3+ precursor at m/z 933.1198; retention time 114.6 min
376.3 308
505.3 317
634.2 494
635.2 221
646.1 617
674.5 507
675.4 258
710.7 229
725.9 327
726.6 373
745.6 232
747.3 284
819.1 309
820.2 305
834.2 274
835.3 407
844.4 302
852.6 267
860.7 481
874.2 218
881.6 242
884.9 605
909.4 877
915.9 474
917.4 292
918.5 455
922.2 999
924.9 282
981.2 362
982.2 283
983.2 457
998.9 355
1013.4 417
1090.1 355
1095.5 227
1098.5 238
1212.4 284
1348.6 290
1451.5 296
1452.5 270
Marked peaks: 376.3 y1, 505.3 y2, 634.2 y3, 635.2 y3+i, 646.1 y9(2+), 674.5 y10(2+), 725.9 b11(2+), 745.6 b12-18(2+), 747.3 y4, 844.4 y14(2+), 852.6 b14(2+), 909.4 b15(2+), 917.4 b5, 1090.1 y18(2+), 1098.5 b19-98(2+) or y19-98(2+)
Best hit: [TMT6plex]-QM[Oxidation]NMS[Phospho]PPPGNAGPVIM[Oxidation]SLEEK[TMT6plex]
Confidence: leaning, 65%
Close rivals: [TMT6plex]-QMNM[Oxidation]S[Phospho]PPPGNAGPVIM[Oxidation]SLEEK[TMT6plex] (doubtful, 35%)

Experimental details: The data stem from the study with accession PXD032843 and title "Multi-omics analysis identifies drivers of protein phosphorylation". Source organism: Mus musculus. Experimental condition: strain: Collaborative Cross strains (mixed in multiplex); material: liver; treatment: fasted 6 hours; extract: Fe-NTA phosphopeptide enrichment; multiplexed samples: male and female mice of 58 Collaborative Cross strains plus pooled reference. The digesting enzyme was trypsin. Fragmentation type: CID. Low-resolution MS/MS; allow 0.5 m/z on fragment masses.